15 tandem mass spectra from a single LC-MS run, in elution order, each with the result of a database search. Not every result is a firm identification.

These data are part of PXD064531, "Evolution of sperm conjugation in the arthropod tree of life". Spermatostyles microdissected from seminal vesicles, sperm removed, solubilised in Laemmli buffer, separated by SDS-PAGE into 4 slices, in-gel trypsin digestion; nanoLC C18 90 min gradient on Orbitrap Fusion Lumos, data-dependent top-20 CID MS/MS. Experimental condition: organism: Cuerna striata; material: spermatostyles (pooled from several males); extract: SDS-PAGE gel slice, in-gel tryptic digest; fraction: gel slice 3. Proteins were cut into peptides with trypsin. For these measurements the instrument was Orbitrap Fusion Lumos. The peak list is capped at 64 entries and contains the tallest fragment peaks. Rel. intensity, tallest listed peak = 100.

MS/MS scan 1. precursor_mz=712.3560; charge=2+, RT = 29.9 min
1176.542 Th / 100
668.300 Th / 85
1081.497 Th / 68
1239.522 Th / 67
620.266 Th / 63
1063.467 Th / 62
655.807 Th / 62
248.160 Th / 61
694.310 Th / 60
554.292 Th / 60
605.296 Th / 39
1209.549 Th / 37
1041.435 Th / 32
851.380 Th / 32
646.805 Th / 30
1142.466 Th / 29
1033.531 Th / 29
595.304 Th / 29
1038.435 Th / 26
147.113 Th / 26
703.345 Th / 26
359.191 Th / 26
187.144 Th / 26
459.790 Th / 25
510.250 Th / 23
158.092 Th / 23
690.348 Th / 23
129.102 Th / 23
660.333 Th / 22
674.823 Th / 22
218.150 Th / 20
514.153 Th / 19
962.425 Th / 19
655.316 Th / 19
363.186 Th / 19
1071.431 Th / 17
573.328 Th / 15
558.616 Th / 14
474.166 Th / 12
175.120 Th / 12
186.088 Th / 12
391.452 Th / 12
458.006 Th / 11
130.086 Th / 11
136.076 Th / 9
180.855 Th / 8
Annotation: y1 147.113; y2 248.160; y3 363.186; y5 573.328; y9 1081.497; y10 1209.549; y10 2+ 605.296; y11 2+ 655.807; b7 851.380; b10 1176.542; y1-H2O 129.102; y1-NH3 130.086; y11-H2O 2+ 646.805; a2 187.144; prec-H2O 2+ 703.345
Best hit: LTQDENKPIDTK plus a sodium ion in place of a proton (+21.982 Da), site not determined
Match probability: 0.90

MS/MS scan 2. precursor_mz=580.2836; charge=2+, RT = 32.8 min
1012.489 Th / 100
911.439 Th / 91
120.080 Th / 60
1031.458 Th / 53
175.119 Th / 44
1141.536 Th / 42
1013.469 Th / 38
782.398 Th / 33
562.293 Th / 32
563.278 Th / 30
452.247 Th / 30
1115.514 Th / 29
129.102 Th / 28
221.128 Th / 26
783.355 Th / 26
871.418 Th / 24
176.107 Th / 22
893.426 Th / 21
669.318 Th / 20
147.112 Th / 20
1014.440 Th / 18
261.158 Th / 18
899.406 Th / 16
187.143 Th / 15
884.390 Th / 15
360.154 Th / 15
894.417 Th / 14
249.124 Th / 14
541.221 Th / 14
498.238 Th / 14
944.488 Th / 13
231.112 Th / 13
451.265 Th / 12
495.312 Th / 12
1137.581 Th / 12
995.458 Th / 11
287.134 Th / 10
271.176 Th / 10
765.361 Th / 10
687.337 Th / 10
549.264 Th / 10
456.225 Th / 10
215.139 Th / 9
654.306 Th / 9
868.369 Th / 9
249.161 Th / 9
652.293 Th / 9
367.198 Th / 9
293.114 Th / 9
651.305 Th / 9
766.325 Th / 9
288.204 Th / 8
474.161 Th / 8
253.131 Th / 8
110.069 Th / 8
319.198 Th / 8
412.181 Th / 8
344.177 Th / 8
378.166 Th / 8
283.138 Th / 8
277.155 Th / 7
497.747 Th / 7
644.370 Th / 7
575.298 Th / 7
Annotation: y1 147.112; y2 261.158; y3 412.181; y4 541.221; y5 669.318; y6 782.398; y7 911.439; y7 2+ 456.225; y8 1012.489; b2 249.124; b3 378.166; b7 899.406; b8 1013.469; y1-H2O 129.102; y5-H2O 651.305; y5-NH3 652.293; y6-NH3 765.361; y7-H2O 893.426; y7-NH3 894.417; y8-H2O 2+ 497.747; y8-NH3 2+ 498.238; b2-H2O 231.112; b3-H2O 360.154; b8-H2O 995.458; a2 221.128; a7 871.418; F immonium 120.080
Best hit: FTELKEENK plus a sodium ion in place of a proton (+21.982 Da), site not determined
Match probability: 0.90

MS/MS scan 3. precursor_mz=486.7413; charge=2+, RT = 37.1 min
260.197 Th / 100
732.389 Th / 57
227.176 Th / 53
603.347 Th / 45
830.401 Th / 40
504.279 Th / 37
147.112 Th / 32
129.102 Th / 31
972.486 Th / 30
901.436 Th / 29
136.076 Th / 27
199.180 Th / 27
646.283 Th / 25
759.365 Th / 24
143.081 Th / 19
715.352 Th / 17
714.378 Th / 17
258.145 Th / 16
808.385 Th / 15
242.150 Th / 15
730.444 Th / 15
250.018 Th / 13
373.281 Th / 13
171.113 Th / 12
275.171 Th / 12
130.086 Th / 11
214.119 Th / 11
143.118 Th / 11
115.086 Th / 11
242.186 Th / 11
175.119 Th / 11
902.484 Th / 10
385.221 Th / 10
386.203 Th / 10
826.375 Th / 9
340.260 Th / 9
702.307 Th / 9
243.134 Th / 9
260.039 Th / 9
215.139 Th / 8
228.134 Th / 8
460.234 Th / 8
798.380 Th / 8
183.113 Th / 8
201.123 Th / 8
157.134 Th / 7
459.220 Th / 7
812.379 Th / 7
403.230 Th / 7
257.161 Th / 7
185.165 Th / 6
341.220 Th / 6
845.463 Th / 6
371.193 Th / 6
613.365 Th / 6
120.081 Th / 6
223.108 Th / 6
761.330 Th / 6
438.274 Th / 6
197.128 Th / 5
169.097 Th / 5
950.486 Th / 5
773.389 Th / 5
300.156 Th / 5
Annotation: y1 147.112; y2 275.171; y5 646.283; y6 759.365; y7 830.401; y8 901.436; b2 143.081; b3 214.119; b8 826.375; y1-H2O 129.102; y1-NH3 130.086; y2-H2O 257.161; y2-NH3 258.145; a2 115.086; a8 798.380; internal-ALG 242.150; Y immonium 136.076
Best hit: AAALGEYQK with a sodium ion in place of a proton (+21.982 Da) (unlocalised)
Match probability: 0.90

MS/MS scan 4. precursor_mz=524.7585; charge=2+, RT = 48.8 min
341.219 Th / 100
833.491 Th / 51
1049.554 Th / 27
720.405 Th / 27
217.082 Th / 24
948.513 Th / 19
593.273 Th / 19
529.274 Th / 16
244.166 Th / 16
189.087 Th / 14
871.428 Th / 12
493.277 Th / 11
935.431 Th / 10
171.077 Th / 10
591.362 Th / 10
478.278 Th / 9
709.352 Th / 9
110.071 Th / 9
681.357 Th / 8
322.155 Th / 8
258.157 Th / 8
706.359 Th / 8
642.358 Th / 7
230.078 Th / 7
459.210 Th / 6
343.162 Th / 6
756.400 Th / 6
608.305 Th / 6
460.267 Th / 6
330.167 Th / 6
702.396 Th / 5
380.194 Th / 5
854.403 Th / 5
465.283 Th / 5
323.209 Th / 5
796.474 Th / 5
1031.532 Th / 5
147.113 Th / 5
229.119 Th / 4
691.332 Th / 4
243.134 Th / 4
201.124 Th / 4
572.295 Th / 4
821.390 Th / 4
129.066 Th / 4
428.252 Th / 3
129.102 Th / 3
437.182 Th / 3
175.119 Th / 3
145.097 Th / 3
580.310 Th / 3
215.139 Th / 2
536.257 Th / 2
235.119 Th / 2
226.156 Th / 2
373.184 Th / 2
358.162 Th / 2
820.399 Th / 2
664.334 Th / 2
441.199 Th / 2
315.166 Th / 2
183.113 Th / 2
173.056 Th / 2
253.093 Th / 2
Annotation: y1 175.119; y2 322.155; y3 437.182; y4 536.257; y5 593.273; y6 706.359; y7 820.399; y8 935.431; b2 229.119; b3 343.162; y2-CH4SO 258.157; y3-CH4SO 373.184; y5-CH4SO 529.274; y6-CH4SO 642.358; y7-CH4SO 756.400; y8-CH4SO 871.428; y8-H2O 2+ 459.210; b7-H2O 709.352; a2 201.124; a3 315.166
Best hit: LN(deam)NLGVDM(ox)R
Match probability: 0.90
Modifications: deamidation on N2 and oxidation on M8 | Matched intensity: 24% | Bonds covered: 8 of 8 | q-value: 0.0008

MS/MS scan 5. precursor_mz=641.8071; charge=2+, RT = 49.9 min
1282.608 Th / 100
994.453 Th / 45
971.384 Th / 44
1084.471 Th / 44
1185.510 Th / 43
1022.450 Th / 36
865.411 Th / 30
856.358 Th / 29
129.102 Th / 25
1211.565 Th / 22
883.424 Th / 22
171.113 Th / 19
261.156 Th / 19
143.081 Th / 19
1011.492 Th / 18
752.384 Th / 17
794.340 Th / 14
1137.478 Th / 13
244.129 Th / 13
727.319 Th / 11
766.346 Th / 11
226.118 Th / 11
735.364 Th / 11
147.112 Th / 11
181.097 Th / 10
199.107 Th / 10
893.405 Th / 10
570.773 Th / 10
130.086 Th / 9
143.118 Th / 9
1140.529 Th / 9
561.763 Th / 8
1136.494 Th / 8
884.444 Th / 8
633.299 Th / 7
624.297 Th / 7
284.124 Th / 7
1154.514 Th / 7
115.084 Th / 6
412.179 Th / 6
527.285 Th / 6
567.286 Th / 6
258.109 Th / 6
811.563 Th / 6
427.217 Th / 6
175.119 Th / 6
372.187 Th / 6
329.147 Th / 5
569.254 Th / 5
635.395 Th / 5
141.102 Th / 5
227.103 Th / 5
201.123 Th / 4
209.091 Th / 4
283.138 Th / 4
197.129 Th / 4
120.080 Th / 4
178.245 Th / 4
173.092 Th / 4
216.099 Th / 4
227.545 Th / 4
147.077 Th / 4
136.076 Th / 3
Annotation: y1 147.112; y2 261.156; y3 412.179; y7 752.384; y8 883.424; y9 1011.492; y10 1140.529; y10 2+ 570.773; y11 1211.565; b2 143.081; b10 1022.450; b11 1136.494; y1-H2O 129.102; y1-NH3 130.086; y7-NH3 735.364; y8-H2O 865.411; y9-NH3 994.453; y10-H2O 2+ 561.763; a3 244.129; prec-NH3 2+ 633.299; prec 1282.608; internal-AEQ 329.147
Best hit: AAEQMGAIVENK with a sodium ion in place of a proton (+21.982 Da) (unlocalised)
Match probability: 0.90

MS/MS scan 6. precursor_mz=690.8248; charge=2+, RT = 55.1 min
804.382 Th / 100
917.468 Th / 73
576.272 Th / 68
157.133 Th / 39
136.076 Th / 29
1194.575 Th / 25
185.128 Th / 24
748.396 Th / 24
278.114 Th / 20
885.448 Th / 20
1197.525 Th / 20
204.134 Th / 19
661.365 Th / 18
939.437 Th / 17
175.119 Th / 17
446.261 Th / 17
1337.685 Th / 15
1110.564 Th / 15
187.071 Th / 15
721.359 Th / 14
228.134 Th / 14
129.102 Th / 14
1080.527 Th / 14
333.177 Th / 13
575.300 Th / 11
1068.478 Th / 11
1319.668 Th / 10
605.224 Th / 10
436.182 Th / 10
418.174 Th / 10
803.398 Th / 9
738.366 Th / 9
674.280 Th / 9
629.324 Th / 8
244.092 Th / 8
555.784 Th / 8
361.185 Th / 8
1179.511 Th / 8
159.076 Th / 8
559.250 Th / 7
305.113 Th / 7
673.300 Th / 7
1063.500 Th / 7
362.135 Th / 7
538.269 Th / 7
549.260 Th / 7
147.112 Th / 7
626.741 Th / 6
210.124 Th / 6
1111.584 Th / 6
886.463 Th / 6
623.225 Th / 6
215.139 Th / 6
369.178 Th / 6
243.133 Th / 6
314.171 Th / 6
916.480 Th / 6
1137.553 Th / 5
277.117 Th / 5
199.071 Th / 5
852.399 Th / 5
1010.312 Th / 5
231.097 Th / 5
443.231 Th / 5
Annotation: y1 175.119; y3 361.185; y5 576.272; y7 804.382; y8 917.468; y9 1080.527; y10 1137.553; y11 1194.575; b2 187.071; b3 244.092; y6-NH3 674.280; y9-NH3 1063.500; b6-H2O 559.250; a2 159.076; internal-GGY 278.114; Y immonium 136.076
Best hit: GEGGYLIN(deam)SQGER
Match probability: 0.98
Modifications: deamidation on N8 | Matched intensity: 44% | Bonds covered: 8 of 12 | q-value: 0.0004

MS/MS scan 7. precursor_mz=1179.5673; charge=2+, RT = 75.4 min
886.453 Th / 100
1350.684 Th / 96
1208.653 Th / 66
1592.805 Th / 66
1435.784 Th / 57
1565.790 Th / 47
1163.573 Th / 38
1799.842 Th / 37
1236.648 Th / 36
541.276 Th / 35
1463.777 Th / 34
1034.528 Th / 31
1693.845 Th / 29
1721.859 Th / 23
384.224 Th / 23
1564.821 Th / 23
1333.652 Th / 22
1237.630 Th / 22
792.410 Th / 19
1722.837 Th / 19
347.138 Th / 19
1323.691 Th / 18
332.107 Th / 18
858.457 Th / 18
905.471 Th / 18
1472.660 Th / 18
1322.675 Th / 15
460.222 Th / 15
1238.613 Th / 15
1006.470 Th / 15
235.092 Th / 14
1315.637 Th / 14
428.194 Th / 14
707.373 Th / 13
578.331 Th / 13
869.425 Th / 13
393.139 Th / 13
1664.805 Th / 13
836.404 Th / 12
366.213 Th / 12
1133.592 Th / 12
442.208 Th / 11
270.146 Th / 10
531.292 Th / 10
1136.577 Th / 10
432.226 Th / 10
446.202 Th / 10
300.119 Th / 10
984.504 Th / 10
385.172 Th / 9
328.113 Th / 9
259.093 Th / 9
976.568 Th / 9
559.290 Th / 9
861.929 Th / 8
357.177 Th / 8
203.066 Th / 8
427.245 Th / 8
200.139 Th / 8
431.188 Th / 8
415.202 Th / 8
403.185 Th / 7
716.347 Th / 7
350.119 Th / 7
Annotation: none made
Best hit: unassigned

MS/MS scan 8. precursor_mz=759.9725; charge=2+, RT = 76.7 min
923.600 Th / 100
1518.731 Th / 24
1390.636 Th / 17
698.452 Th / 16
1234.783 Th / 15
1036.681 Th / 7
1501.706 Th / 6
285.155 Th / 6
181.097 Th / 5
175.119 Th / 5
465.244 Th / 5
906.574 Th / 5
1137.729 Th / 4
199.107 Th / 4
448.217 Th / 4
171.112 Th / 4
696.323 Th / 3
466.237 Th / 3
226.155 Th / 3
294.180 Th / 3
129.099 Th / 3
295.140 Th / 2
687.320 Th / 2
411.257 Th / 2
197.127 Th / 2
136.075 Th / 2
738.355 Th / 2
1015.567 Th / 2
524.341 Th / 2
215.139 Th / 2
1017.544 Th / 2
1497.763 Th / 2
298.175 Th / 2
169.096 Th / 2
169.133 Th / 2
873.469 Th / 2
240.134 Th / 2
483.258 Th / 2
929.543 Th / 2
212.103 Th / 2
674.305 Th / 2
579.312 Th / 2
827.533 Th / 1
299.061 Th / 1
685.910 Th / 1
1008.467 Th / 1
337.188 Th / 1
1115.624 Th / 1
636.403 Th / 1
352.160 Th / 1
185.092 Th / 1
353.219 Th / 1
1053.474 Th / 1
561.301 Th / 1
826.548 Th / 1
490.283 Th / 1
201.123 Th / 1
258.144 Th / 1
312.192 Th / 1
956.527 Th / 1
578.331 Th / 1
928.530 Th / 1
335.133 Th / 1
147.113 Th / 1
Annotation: y1 175.119; y6 698.452; y7 826.548; y8 923.600; y9 1036.681; y10 1137.729; y11 1234.783; b2 171.112; b3 285.155; b5 483.258; y8-NH3 906.574; b5-H2O 465.244; b6-H2O 578.331; b6-NH3 579.312; internal-PT-H2O 181.097; internal-PS 185.092; internal-TI-H2O 197.127; internal-PT 199.107; internal-SI 201.123; internal-NP 212.103; internal-TI 215.139; internal-PK 226.155; internal-PTI-H2O 294.180; internal-PSI 298.175; internal-PTI 312.192; internal-PSII 411.257; internal-PSIIL 524.341; internal-PKPSII 636.403
Best hit: LGNPTIPKPSIILR
Match probability: 0.99
Modifications: none | Matched intensity: 66% | Bonds covered: 8 of 13 | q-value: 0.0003

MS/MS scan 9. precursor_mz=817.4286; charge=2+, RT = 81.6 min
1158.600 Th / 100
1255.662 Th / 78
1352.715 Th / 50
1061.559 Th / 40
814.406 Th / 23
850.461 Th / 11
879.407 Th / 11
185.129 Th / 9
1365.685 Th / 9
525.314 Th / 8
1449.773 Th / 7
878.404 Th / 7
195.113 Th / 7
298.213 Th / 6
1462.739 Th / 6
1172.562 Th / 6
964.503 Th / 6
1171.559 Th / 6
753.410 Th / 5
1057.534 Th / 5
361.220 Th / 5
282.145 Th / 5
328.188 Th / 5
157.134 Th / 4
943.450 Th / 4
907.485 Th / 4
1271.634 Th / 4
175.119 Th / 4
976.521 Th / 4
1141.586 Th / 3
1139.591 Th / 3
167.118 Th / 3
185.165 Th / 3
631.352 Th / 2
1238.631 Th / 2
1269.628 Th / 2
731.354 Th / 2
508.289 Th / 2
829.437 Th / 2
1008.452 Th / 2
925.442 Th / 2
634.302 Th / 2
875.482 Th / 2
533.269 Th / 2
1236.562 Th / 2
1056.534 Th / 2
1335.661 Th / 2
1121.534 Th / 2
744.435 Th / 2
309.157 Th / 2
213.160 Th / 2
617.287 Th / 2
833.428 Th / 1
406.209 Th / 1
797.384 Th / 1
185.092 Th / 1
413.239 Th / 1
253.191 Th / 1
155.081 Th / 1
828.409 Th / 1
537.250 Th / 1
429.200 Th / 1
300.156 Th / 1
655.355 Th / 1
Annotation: y1 175.119; y6 631.352; y7 744.435; y8 875.482; y9 976.521; y10 1139.591; y12 1365.685; y13 1462.739
Best hit: IGPPEYTMIGSQIAR picked at isotope +1
Match probability: 0.85
Modifications: none | Matched intensity: 6% | Bonds covered: 8 of 14 | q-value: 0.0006

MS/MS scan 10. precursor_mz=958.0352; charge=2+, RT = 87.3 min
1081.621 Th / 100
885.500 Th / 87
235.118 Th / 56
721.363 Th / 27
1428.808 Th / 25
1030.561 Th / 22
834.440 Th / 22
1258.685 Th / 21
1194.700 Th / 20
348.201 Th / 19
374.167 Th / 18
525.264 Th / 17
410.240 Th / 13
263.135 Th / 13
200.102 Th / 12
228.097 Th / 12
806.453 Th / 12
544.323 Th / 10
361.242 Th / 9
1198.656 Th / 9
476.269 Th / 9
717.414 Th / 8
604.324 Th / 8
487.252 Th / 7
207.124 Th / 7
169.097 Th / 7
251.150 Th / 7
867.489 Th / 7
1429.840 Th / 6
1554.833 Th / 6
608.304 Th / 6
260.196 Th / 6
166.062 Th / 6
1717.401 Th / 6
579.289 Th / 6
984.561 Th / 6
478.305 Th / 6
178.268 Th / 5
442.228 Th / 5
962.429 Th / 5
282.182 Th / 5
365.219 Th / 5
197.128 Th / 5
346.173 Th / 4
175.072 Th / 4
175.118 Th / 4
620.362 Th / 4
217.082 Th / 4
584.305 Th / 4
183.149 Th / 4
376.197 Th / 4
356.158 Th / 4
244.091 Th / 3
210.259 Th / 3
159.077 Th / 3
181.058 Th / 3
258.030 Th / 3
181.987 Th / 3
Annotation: y2 260.196; y3 361.242; y4 476.269; y5 604.324; y6 717.414; y8 885.500; y9 984.561; y10 1081.621; y11 1194.700; y13 1428.808; b2 175.072; b4 374.167; b5 487.252; b6 584.305; b7 721.363; b8 834.440; b10 1030.561; b12 1198.656; b15 1554.833; y8-H2O 867.489; b3-H2O 228.097; b4-H2O 356.158; a4 346.173; a8 806.453; internal-SA 159.077; internal-PA 169.097; internal-PV 197.128; internal-AQ 200.102; internal-PH-CO 207.124; internal-DT 217.082; internal-PH 235.118; internal-QD 244.091; internal-HL 251.150; internal-PAL 282.182; internal-LPH 348.201; internal-PVPA 365.219; internal-AQLP 410.240; internal-PALQD 525.264; internal-PHLPV 544.323
Best hit: SSAQLPHLPVPALQDTLK
Match probability: 0.99
Modifications: none | Matched intensity: 85% | Bonds covered: 13 of 17 | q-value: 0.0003

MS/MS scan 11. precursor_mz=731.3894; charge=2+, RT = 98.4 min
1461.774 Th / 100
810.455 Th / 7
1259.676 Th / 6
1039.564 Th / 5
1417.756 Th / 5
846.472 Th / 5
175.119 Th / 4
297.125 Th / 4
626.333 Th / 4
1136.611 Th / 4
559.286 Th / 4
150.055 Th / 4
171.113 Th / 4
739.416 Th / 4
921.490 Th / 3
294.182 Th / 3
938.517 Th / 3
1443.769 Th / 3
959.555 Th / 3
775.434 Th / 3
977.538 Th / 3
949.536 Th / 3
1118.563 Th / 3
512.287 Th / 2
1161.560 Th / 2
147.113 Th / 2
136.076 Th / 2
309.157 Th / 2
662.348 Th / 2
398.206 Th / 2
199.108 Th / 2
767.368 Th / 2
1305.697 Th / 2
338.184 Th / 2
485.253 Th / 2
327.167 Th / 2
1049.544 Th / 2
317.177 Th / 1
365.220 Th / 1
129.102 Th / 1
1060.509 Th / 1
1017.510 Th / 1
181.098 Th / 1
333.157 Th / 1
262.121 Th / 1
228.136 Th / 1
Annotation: none made
Best hit: unknown

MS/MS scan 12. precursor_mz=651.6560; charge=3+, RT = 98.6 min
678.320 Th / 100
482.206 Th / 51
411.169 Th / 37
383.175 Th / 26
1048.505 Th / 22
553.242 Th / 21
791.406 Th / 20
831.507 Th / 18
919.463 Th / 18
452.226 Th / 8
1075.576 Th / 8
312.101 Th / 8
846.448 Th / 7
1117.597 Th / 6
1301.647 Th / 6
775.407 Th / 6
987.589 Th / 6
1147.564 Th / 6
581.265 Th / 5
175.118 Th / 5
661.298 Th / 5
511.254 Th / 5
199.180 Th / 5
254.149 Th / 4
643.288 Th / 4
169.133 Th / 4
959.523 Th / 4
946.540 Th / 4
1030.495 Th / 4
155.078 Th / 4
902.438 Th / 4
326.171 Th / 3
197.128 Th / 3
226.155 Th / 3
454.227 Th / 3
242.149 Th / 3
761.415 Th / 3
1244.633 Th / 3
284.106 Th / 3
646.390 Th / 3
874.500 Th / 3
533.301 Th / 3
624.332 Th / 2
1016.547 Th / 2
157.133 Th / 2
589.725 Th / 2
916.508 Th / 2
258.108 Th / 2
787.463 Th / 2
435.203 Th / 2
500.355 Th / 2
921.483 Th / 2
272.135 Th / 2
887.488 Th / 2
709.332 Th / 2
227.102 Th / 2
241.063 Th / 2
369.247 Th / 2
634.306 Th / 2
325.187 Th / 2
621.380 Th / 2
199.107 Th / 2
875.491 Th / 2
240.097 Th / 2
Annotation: y1 175.118; y3 452.226; y4 581.265; y5 678.320; y6 791.406; y7 919.463; y8 1048.505; y9 1147.564; y10 1244.633; y11 1301.647; b2 241.063; b3 312.101; b4 411.169; b5 482.206; b6 553.242; b8 709.332; y2-NH3 272.135; y3-NH3 435.203; y5-NH3 661.298; y7-NH3 902.438; y8-H2O 1030.495; b7-H2O 634.306; a3 284.106; a4 383.175; internal-PV-CO 169.133; internal-PV 197.128; internal-PE-CO 199.107; internal-PE 227.102; internal-EQ-H2O 240.097; internal-QL 242.149; internal-VGP 254.149; internal-EQ 258.108; internal-AVGP 325.187; internal-PVE 326.171; internal-PVEQ 454.227
Best hit: C(pyrocam)PAVAAVGPVEQLPEYNR
Match probability: 0.75

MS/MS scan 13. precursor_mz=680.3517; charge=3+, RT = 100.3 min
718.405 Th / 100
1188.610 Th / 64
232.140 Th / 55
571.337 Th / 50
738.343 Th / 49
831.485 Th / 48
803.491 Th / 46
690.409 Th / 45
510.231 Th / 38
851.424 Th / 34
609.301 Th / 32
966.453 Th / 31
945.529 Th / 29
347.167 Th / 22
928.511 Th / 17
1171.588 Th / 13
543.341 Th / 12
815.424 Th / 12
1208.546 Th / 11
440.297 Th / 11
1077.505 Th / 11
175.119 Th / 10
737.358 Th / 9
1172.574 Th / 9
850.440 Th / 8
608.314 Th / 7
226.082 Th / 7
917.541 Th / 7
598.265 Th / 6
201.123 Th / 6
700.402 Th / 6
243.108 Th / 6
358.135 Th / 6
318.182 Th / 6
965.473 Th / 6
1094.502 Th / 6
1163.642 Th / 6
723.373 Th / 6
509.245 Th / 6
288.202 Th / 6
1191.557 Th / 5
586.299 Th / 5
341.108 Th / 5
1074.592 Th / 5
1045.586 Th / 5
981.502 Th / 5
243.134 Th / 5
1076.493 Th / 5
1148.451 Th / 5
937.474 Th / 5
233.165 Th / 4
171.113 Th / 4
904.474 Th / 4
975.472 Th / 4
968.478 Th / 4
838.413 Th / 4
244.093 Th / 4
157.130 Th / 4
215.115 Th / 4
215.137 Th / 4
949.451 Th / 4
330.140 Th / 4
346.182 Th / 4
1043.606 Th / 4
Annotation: y1 175.119; y2 232.140; y3 347.167; y4 510.231; y5 609.301; y6 738.343; y7 851.424; y8 966.453; y9 1094.502; y10 1208.546; b4 440.297; b5 571.337; b6 718.405; b7 831.485; b8 945.529; b10 1188.610; y2-NH3 215.115; y3-NH3 330.140; y9-H2O 1076.493; b6-H2O 700.402; b8-NH3 928.511; b10-NH3 1171.588; b10-NH3 2+ 586.299; a5 543.341; a6 690.409; a7 803.491; a8 917.541; internal-LG 171.113; internal-LE-CO 215.137; internal-NQ 243.108; internal-LE 243.134; internal-QD 244.093; internal-NQD 358.135
Best hit: RLGIMFINQDLEVYN(deam)GR
Match probability: 0.99
Modifications: deamidation on N15 | Matched intensity: 81% | Bonds covered: 13 of 16

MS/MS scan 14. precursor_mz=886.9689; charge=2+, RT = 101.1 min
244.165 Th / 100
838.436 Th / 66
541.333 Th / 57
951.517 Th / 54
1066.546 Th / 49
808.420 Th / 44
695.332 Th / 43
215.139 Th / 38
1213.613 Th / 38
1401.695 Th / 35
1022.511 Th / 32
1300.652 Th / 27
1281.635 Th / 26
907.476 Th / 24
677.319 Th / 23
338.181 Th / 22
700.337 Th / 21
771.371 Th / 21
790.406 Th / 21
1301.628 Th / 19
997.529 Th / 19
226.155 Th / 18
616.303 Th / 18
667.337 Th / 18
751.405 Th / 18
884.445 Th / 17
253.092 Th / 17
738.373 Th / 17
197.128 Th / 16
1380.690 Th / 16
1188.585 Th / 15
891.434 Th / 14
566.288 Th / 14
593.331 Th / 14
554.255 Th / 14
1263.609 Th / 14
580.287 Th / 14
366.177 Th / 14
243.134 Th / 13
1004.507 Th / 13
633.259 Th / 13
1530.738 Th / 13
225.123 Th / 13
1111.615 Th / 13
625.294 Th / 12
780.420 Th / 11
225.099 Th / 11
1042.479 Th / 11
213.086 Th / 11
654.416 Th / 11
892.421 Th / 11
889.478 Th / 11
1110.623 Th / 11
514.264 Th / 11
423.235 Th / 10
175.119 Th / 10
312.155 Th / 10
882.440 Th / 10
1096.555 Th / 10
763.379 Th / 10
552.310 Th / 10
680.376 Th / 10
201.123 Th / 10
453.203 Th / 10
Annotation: y4 514.264; y6 700.337; y7 771.371; y8 884.445; y9 997.529; y10 1110.623; y5-H2O 625.294; b11-H2O 1111.615
Best hit: IGQEYALIIAGEGFYK picked at isotope +1
Match probability: 0.80

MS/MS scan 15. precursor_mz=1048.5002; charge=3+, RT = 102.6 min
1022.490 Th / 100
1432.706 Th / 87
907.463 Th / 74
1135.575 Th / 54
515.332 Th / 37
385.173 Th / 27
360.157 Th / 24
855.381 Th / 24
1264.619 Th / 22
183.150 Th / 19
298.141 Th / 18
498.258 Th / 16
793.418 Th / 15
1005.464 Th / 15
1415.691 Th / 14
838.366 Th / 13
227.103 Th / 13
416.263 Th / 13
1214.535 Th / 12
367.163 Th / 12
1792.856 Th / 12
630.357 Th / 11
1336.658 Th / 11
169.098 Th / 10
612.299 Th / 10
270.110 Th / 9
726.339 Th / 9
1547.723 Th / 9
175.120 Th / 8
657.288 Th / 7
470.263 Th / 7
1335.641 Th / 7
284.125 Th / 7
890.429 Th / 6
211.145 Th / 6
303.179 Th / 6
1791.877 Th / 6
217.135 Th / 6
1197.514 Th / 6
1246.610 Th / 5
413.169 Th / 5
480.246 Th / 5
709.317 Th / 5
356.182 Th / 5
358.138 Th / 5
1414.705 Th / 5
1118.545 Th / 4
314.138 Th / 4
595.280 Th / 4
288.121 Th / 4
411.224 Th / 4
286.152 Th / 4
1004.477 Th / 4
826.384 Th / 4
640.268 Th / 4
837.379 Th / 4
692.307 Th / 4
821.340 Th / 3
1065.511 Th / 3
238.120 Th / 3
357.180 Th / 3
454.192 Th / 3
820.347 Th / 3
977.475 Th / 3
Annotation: y1 175.120; y2 303.179; y3 416.263; y4 515.332; y5 630.357; y6 793.418; y7 907.463; y8 1022.490; y9 1135.575; y10 1264.619; y11 1335.641; y12 1432.706; y13 1547.723; y15 1791.877; b3 288.121; b4 385.173; b5 498.258; y2-NH3 286.152; y7-NH3 890.429; y8-H2O 1004.477; y8-NH3 1005.464; y9-NH3 1118.545; y10-H2O 1246.610; y12-H2O 1414.705; y12-NH3 1415.691; b3-H2O 270.110; b4-H2O 367.163; b5-H2O 480.246; a4 357.180; a5 470.263; internal-PA 169.098; internal-PI-CO 183.150; internal-PI 211.145; internal-EP 227.103; internal-DPA 284.125; internal-PAE 298.141; internal-SEP 314.138; internal-NNE 358.138; internal-PFD 360.157; internal-PAEL 411.224; internal-DPAE 413.169; internal-PTGELN 612.299; internal-PFDPAE 657.288
Best hit: ASEPIPTGELNNEPFDPAELN(deam)NYDVLQR
Match probability: 0.99
Modifications: deamidation on N21 | Matched intensity: 84% | Bonds covered: 17 of 27 | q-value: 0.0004